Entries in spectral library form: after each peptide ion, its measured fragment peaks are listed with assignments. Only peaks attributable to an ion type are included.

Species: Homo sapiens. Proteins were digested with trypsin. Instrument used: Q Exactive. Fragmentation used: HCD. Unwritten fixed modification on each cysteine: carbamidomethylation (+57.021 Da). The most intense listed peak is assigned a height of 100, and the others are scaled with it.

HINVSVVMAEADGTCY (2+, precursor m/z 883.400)
pico m/z 133.042, int. 38 (imm(C(cam)))
pico m/z 136.075, int. 71 (imm(Y))
pico m/z 223.154, int. 39 (a(2))
pico m/z 244.092, int. 30 (internal ADG)
pico m/z 251.149, int. 40 (b(2))
pico m/z 272.123, int. 15 (internal AEA)
pico m/z 324.101, int. 27 (y(2)-H2O)
pico m/z 342.110, int. 91 (y(2))
pico m/z 347.181, int. 19 (b(3)-H2O)
pico m/z 365.192, int. 18 (b(3))
pico m/z 440.737, int. 18 (b(8)++)
pico m/z 464.257, int. 47 (b(4))
pico m/z 476.254, int. 20 (b(9)++)
pico m/z 533.284, int. 27 (b(5)-H2O)
pico m/z 551.295, int. 18 (b(5))
pico m/z 632.350, int. 40 (b(6)-H2O)
pico m/z 650.361, int. 31 (b(6))
pico m/z 749.431, int. 100 (b(7))
pico m/z 880.470, int. 51 (b(8))
pico m/z 933.504, int. 39 (b(9)-H2O)
pico m/z 934.501, int. 45 (b(9)-H2O M+1)
pico m/z 935.512, int. 51 (b(9)-H2O M+2)
pico m/z 951.501, int. 28 (b(9))
pico m/z 1080.550, int. 36 (b(10))
Conf.: 99%